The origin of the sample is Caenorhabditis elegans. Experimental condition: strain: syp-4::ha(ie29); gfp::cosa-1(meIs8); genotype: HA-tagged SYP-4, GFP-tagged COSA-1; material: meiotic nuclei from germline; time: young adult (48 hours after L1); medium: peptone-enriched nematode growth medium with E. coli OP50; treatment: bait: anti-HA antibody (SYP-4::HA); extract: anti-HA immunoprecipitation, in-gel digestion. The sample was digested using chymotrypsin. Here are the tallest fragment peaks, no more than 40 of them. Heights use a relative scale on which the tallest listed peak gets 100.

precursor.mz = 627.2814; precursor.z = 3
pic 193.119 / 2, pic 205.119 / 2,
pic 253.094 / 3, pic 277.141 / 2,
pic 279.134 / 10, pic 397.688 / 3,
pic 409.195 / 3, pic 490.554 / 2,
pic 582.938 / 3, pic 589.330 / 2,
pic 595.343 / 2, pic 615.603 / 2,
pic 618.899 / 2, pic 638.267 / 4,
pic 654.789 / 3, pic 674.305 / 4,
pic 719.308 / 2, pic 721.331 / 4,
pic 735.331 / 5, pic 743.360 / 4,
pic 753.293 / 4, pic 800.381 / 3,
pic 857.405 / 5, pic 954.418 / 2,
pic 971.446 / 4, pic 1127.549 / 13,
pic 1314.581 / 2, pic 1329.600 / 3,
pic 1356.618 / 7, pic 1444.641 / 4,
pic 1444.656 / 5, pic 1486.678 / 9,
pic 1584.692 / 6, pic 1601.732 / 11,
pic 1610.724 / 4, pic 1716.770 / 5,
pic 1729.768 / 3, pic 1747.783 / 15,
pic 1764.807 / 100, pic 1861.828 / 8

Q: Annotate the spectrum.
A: 279.134 [y2] | 743.360 [y7] | 800.381 [y8] | 857.405 [y9] | 971.446 [y10] | 1127.549 [y11] | 1356.618 [y13] | 1764.807 [y16] | 253.094 [b2] | 409.195 [b3] | 638.267 [b5] | 753.293 [b6] | 954.418 [y10-17] | 1610.724 [y15-17] | 1747.783 [y16-17] | 1584.692 [b15-17]

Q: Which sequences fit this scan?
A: DHRDNDRNGGGGGHRPY
Probability: 99%

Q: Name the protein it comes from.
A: RRM domain-containing protein (rsp-8, Q9XTZ2), residues 267 to 283.

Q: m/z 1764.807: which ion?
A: m/z 1764.807 is labelled y16, which refers to the last 16 residues (HRDNDRNGGGGGHRPY), charge 1+.

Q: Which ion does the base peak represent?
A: The m/z 1764.807 peak is y16, meaning the last 16 residues (HRDNDRNGGGGGHRPY), charge 1+.

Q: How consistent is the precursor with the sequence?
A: The m/z should be 627.2812 in theory, so the error is +0.3 ppm.